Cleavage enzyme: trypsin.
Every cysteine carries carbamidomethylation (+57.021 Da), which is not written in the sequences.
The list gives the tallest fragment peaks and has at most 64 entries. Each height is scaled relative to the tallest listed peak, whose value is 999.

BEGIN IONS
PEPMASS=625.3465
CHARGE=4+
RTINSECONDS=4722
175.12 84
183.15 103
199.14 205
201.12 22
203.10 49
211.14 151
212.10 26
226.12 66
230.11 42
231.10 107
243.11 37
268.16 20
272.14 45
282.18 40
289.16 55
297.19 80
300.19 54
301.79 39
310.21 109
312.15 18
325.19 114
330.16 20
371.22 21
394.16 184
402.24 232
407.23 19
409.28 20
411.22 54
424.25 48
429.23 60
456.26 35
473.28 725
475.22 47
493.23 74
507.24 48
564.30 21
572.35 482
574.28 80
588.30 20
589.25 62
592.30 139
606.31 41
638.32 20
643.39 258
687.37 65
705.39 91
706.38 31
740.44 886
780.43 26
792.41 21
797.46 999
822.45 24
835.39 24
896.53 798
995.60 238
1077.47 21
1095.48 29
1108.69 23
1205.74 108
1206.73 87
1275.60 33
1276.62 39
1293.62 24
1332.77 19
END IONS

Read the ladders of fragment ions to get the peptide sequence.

The precursor ion (m/z 625.3465, charge 4+) has a neutral mass of 2497.357 Da.

y series, read from the C-terminus, starting from water plus a proton (19.018):
y1 175.12: +156.10 = R
y2 289.16: +114.04 = N
y3 402.24: +113.08 = L/I
y4 473.28: +71.04 = A
y5 572.35: +99.07 = V
y6 643.39: +71.04 = A
y7 740.44: +97.05 = P
y8 797.46: +57.02 = G
y9 896.53: +99.07 = V
y10 995.60: +99.07 = V
y11 1108.69: +113.09 = L/I
y12 1205.74: +97.05 = P
How far from the last y ion to MH+? 1292.62 = residues not identified by this step

b ladder, starting at 1.007 for a proton, read from the N-terminus:
b2 199.14: +198.13 = possibly V + V
b3 300.19: +101.05 = T
b4 429.23: +129.04 = E
b5 592.30: +163.07 = Y
b6 705.39: +113.09 = L/I
b7 792.41: +87.02 = S
b ion 1293.62: +501.21 = residues not identified by this step

That gives <198.13>TEYLS<501.21>PLVVGPAVALNR; these steps do not settle the rest. L stands for leucine or isoleucine, which have the same mass.

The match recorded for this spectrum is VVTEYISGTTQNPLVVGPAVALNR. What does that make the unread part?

198.13 Da is VV, whose residues add up to 198.137.
501.21 Da is GTTQN, whose residues add up to 501.218.
The whole peptide comes to 2497.354 Da, against 2497.357 measured.

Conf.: confident, 99%
Peak annotations: 175.12 (y1), 289.16 (y2), 402.24 (y3), 473.28 (y4), 572.35 (y5), 643.39 (y6), 740.44 (y7), 797.46 (y8), 896.53 (y9), 995.60 (y10), 1108.69 (y11), 1205.74 (y12), 199.14 (b2), 300.19 (b3), 429.23 (b4), 592.30 (b5), 705.39 (b6), 792.41 (b7), 1293.62 (b12), 272.14 (y2-NH3), 456.26 (y4-NH3), 780.43 (y8-NH3), 282.18 (b3-H2O), 411.22 (b4-H2O), 574.28 (b5-H2O), 687.37 (b6-H2O), 1275.60 (b12-H2O), 1276.62 (b12-NH3), 564.30 (a5), 183.15 (int(PL-CO)), 201.12 (int(VT)), 203.10 (int(TT)), 211.14 (int(PL)), 212.10 (int(NP)), 226.12 (int(GPA)), 230.11 (int(TQ)), 231.10 (int(TE)), 243.11 (int(QN)), 268.16 (int(PAV)), 310.21 (int(PLV)), 325.19 (int(NPL)), 330.16 (int(VTE)), 394.16 (int(TEY)), 409.28 (int(PLVV)), 424.25 (int(NPLV)), 493.23 (int(VTEY)), 507.24 (int(TEYI))